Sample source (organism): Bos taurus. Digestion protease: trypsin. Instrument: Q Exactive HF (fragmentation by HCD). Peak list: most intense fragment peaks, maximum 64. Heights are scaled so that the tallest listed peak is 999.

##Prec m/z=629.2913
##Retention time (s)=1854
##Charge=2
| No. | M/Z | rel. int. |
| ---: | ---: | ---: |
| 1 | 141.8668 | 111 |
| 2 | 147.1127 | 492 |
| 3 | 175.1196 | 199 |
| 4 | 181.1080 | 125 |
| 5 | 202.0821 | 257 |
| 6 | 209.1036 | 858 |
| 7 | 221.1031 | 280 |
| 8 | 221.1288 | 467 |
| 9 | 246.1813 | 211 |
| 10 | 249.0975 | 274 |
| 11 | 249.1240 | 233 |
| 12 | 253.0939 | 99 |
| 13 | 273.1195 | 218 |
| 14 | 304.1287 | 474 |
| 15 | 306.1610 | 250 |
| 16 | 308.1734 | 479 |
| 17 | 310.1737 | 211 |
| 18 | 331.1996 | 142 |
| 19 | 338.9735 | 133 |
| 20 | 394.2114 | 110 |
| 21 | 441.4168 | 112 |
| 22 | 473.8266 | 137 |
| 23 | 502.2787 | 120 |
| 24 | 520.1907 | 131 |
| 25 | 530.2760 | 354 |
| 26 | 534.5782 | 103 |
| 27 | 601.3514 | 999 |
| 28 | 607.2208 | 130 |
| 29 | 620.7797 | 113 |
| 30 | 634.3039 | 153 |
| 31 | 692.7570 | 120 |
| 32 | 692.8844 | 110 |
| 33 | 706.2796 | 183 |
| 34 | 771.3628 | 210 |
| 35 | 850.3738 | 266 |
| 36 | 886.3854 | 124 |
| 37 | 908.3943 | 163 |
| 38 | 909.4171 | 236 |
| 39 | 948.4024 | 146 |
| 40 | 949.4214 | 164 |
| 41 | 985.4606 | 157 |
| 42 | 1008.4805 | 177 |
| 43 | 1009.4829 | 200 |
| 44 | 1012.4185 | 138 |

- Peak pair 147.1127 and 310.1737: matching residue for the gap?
  A residue mass of 163.0633, that of tyrosine (Y), matches the observed gap of 163.0610.

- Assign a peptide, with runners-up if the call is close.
  [Gln->pyro-Glu]-QHNEDVLEYK
ID confidence: 99%
Alternative assignments: n/a

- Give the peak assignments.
  147.1127: y1 +K
310.1737: y2 +Y
1009.4829: y8
249.0975: b2 +[Gln->pyro-Glu]-QH
706.2796: b6
948.4024: b8 +LE
221.1031: a2
620.7797: precursor-17^2

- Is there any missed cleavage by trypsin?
  Zero missed sites.

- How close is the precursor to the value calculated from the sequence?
  The m/z should be 629.2909 in theory, so the error is +0.6 ppm.

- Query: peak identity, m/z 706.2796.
  That peak, m/z 706.2796, is b6: the first 6 residues (QHNEDV), charge 1+.

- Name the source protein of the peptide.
  NADH dehydrogenase [ubiquinone] 1 subunit C1, mitochondrial (NDUFC1, Q02376), residues 61 to 70; it is shared, with other genes numbering 1.